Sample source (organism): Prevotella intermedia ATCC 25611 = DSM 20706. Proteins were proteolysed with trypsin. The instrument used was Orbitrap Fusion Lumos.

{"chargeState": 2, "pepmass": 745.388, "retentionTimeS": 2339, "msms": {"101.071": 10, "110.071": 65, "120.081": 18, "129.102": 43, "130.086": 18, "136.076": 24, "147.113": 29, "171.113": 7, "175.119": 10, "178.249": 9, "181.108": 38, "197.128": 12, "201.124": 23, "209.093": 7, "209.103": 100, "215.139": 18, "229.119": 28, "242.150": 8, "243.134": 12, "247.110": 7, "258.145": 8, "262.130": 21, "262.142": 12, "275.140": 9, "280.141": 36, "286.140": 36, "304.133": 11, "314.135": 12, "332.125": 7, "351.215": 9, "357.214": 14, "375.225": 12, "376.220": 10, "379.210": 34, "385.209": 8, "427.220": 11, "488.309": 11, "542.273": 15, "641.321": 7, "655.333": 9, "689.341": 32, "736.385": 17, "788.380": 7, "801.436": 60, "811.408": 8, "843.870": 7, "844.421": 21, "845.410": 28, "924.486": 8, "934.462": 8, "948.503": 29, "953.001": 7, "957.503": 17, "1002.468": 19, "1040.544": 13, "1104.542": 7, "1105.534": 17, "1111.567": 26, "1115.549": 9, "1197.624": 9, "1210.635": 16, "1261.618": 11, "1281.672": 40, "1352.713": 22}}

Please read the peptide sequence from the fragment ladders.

Precursor record: m/z 745.388 | charge 2+ | neutral mass 1488.761 Da.

y series, read from the C-terminus, starting from water plus a proton (19.018):
y1 147.113: +128.095 = K
y2 262.142: +115.029 = D
y3 375.225: +113.083 = L/I
y4 488.309: +113.084 = L/I
y? 801.436: +313.127 = residues not identified by this step
y? 948.503: +147.067 = F
y? 1111.567: +163.064 = Y
y? 1210.635: +99.068 = V
y? 1281.672: +71.037 = A
y? 1352.713: +71.041 = A
Interval from the last y ion to the full peptide (MH+): 137.06 = H

The b-ion series, read from the N-terminus, with a start of 1.007 (one proton):
b2 209.103: +208.096 = maybe A + H; order not shown
b3 280.141: +71.038 = A
b4 379.210: +99.069 = V
b5 542.273: +163.063 = Y
b6 689.341: +147.068 = F
b? 1002.468: +313.127 = residues not identified by this step
b? 1115.549: +113.081 = L/I
MH+ minus water minus the last b ion: 356.21 = residues not identified by this step

That gives HAAVYF(313.127 Da)LLDK; these steps do not settle the rest. Mass does not tell L from I, so L stands for either.

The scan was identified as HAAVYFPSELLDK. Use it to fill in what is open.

PSE weighs 313.127, for the gap of 313.127.
Peptide mass: 1488.761 Da (calculated).

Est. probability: 99%
Explained peaks: imm. H 110.071, imm. F 120.081, y1-H2O 129.102, y1-NH3 130.086, imm. Y 136.076, y1 147.113, internal AV 171.113, a2 181.108, internal LD-CO 201.124, b2 209.103, internal EL-CO 215.139, internal LD 229.119, internal AAV 242.150, internal EL 243.134, b3-H2O 262.130, y2 262.142, b3 280.141, internal PSE 314.135, a4 351.215, y3-H2O 357.214, y3 375.225, b4 379.210, internal PSEL 427.220, y4 488.309, b5 542.273, internal PSELLD 655.333, b6 689.341, p-H2O(2+) 736.385, y7 801.436, y8 948.503, b9 1002.468, y9 1111.567, b10 1115.549, y10 1210.635, y11 1281.672, y12 1352.713